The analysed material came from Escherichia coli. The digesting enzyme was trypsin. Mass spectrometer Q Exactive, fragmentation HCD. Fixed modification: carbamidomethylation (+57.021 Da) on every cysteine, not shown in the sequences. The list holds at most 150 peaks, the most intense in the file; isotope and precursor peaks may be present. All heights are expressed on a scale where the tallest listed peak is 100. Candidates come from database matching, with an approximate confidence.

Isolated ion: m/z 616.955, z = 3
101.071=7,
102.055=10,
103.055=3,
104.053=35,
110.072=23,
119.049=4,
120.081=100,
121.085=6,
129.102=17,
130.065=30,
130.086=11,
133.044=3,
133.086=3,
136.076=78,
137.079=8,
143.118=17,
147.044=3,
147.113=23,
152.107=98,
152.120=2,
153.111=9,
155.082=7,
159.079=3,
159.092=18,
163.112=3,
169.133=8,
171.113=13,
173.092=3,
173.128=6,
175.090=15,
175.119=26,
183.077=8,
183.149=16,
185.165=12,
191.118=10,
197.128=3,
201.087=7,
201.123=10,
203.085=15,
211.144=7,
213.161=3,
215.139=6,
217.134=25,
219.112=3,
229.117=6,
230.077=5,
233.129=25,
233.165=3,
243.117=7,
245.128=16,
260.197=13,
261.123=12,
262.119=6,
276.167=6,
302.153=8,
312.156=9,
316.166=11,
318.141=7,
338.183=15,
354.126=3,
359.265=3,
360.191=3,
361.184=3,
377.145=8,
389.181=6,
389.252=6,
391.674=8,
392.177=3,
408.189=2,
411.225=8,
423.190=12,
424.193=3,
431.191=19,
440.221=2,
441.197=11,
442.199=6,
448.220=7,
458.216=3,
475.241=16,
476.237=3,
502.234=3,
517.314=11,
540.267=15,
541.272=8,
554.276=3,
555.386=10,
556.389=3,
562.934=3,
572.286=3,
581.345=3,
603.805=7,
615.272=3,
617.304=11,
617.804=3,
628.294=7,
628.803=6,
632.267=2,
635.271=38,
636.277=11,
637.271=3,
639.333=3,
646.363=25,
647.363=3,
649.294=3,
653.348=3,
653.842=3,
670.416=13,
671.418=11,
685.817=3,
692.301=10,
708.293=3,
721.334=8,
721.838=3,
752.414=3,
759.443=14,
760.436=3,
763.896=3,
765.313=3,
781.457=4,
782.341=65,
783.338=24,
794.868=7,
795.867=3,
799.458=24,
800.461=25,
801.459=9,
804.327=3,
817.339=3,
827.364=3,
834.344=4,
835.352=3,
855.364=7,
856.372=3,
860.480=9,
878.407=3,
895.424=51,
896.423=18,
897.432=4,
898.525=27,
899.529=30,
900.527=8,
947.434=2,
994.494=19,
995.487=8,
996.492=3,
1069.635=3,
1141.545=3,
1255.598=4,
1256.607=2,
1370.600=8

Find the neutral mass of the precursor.
Neutral mass: 1847.843 Da; formula: (m/z − 1.00728) × 3.

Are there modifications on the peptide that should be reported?
No, none.

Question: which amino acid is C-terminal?
Residue: arginine (R).

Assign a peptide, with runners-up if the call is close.
YPFADGGFVLFCHYR (confident)

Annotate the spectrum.
175.119,y1
338.183,y2
475.241,y3
635.271,y4
318.141,y4²⁺
782.341,y5
391.674,y5²⁺
895.424,y6
448.220,y6²⁺
994.494,y7
1141.545,y8
1255.598,y10
685.817,y11²⁺
721.334,y12²⁺
794.868,y13²⁺
261.123,b2
408.189,b3
708.293,b7
855.364,b8
458.216,y3-NH3
765.313,y5-NH3
878.407,y6-NH3
243.117,b2-H2O
233.129,a2
230.077,DGG internal
262.119,GGF internal
316.166,PFA internal
361.184,GGFV internal
377.145,DGGF internal
431.191,PFAD internal
110.072,imm. H
120.081,imm. F
133.044,imm. C(cam)
136.076,imm. Y
121.085,imm. F 13C
137.079,imm. Y 13C
392.177,y5²⁺ 13C
636.277,y4 13C
721.838,y12²⁺ 13C
783.338,y5 13C
856.372,b8 13C
896.423,y6 13C
897.432,y6 13C2
1256.607,y10 13C